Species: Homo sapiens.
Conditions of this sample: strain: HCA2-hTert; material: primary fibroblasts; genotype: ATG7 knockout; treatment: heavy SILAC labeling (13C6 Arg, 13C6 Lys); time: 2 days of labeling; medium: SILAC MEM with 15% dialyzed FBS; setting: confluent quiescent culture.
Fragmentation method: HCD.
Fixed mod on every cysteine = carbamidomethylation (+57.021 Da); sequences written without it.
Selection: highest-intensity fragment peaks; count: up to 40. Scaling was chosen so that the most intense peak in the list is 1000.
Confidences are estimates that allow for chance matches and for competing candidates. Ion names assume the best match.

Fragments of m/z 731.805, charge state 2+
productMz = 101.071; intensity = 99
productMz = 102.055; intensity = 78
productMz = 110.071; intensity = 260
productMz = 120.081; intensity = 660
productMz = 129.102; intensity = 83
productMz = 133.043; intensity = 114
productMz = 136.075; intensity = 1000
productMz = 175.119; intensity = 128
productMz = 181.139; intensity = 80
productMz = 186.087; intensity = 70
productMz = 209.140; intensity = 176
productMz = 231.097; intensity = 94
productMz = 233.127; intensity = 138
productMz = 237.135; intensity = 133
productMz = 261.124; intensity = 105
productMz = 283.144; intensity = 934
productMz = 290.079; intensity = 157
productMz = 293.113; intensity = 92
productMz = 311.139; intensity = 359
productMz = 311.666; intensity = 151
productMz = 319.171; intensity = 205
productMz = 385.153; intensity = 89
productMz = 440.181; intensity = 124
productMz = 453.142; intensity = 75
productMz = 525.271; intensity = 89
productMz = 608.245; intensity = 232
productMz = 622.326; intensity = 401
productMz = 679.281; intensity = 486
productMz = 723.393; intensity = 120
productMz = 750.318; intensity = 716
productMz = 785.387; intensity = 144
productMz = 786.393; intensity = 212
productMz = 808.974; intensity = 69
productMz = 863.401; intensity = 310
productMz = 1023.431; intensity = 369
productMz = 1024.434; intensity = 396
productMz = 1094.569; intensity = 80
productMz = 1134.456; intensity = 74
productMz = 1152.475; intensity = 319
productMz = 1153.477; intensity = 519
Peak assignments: {"175.119": "y1", "319.171": "y3", "608.245": "y5", "679.281": "y6", "750.318": "y7", "863.401": "y8", "1023.431": "y9", "1152.475": "y10", "311.139": "b2", "440.181": "b3", "1134.456": "y10-18", "283.144": "a2", "290.079": "int EC", "293.113": "int YE", "453.142": "int YEC", "102.055": "imm. E", "120.081": "imm. F", "133.043": "imm. C(cam)", "136.075": "imm. Y", "1024.434": "y9+i"}
Peptide call: FYECLAACEGSR
Estimated probability: 99%
Protein: Cartilage-associated protein (CRTAP, O75718) | Protein's organism: Homo sapiens | Measured neutral mass: 1461.595 Da